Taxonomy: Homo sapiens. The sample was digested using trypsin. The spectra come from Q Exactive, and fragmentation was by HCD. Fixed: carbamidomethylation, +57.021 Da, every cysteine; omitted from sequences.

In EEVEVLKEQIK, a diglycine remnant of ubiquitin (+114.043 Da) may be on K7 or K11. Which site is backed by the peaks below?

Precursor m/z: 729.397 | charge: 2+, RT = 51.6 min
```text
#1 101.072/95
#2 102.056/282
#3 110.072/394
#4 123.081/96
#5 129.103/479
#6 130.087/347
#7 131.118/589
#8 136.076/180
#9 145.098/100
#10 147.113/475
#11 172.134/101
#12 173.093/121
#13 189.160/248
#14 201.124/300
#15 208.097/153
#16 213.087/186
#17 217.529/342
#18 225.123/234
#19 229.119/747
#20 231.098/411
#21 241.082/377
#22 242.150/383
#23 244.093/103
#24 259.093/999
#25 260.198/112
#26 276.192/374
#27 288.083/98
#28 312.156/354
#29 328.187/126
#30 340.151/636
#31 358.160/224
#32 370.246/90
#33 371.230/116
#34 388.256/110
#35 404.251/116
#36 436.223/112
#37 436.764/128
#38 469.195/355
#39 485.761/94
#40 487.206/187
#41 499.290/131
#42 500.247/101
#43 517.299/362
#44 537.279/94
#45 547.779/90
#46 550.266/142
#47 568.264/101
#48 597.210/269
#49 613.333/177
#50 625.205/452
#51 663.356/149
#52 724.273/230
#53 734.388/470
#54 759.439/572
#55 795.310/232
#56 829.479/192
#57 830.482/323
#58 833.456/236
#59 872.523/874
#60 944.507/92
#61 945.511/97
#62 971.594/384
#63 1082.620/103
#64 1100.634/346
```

y1 at 147.113, y2 at 260.198 and y4 at 517.299 can be explained by K7 but not by K11. The site turns out to be K7: EEVEVLK(gg)EQIK.

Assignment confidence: 99%
Matched peaks: 147.11 is y1; 260.20 is y2; 388.26 is y3; 517.30 is y4; 759.44 is y5; 872.52 is y6; 436.76 is y6 2+; 971.59 is y7; 1100.63 is y8; 259.09 is b2; 358.16 is b3; 487.21 is b4; 129.10 is y1-H2O; 130.09 is y1-NH3; 370.25 is y3-H2O; 371.23 is y3-NH3; 499.29 is y4-H2O; 1082.62 is y8-H2O; 241.08 is b2-H2O; 340.15 is b3-H2O; 469.20 is b4-H2O; 568.26 is b5-H2O; 102.06 is a1; 231.10 is a2; 201.12 is internal EV-CO; 229.12 is internal EV; 242.15 is internal QI; 328.19 is internal VEV; 500.25 is internal K(gg)EQ; 613.33 is internal LK(gg)EQ; 101.07 is immonium Q